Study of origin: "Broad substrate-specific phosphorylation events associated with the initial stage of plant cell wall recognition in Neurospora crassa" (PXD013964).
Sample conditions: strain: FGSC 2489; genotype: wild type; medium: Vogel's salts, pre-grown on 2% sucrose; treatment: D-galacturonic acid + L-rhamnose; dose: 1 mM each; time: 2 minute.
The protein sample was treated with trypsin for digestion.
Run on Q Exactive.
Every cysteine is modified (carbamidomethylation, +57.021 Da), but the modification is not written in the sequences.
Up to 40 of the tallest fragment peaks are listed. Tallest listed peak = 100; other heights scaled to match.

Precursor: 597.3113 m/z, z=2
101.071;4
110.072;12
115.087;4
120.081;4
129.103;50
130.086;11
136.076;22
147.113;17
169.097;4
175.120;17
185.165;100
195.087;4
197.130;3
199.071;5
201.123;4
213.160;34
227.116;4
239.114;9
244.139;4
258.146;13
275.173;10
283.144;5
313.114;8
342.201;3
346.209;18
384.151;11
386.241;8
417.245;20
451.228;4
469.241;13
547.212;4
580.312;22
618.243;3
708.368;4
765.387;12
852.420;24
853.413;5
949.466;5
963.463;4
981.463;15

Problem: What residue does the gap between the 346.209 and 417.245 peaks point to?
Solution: The residue mass of alanine (A) is 71.037, which matches the gap of 71.036.

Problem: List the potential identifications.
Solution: LVESGGAYAAQK, 99%

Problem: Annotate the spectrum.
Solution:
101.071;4 immonium Q
110.072;12 ?
115.087;4 ?
120.081;4 ?
129.103;50 y1-H2O
130.086;11 y1-NH3
136.076;22 immonium Y
147.113;17 y1
169.097;4 ?
175.120;17 ?
185.165;100 a2
195.087;4 ?
197.130;3 ?
199.071;5 ?
201.123;4 ?
213.160;34 b2
227.116;4 ?
239.114;9 ?
244.139;4 ?
258.146;13 y2-NH3
275.173;10 y2
283.144;5 ?
313.114;8 ?
342.201;3 b3
346.209;18 y3
384.151;11 ?
386.241;8 ?
417.245;20 y4
451.228;4 ?
469.241;13 ?
547.212;4 ?
580.312;22 y5
618.243;3 ?
708.368;4 y7
765.387;12 y8
852.420;24 y9
853.413;5 ?
949.466;5 ?
963.463;4 y10-H2O
981.463;15 y10

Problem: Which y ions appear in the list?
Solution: y1, y2, y3, y4, y5, y7, y8, y9 and y10.

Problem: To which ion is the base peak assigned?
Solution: The annotation at m/z 185.165 is a2, which stands for the first 2 residues (LV), charge 1+, minus CO.